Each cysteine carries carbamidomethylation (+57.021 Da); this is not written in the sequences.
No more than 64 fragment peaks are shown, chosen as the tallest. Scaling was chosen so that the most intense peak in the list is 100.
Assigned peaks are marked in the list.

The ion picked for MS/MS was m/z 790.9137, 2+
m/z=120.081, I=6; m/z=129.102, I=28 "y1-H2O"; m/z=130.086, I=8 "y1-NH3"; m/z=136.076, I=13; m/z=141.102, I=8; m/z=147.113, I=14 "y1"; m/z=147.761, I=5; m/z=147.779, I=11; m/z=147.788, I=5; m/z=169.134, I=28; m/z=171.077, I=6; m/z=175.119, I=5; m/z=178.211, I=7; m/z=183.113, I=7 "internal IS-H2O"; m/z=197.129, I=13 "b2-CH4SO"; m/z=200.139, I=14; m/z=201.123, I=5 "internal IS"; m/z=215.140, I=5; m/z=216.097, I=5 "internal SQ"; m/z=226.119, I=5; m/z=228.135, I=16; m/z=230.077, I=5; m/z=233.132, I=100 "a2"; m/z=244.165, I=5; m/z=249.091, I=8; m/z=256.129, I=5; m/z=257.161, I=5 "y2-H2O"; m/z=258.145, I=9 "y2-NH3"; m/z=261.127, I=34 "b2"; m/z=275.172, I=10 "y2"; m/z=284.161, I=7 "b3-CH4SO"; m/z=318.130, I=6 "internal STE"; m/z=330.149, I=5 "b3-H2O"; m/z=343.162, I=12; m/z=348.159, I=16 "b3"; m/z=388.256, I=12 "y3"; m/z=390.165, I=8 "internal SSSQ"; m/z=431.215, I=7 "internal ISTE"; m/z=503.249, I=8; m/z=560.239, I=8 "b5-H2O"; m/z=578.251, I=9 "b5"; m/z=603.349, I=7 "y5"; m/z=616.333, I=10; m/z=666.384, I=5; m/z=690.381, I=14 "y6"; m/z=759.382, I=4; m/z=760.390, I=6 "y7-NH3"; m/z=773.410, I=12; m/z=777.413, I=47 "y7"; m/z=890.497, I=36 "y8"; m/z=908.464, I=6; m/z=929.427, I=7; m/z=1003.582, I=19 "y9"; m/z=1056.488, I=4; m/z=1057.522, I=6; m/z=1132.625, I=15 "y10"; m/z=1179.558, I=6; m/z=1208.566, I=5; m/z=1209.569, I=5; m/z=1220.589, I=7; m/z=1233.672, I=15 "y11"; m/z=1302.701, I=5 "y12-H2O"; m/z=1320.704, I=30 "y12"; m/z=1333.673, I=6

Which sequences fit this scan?
M(ox)ISTEIISSSQIQK
Probability: 99%

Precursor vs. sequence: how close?
Computed m/z 790.9136, giving +0.1 ppm error.

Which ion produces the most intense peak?
That peak, m/z 233.132, is a2: the first 2 residues (MI), charge 1+, minus CO.

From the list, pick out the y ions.
y1, y2, y3, y5, y6, y7, y8, y9, y10, y11 and y12.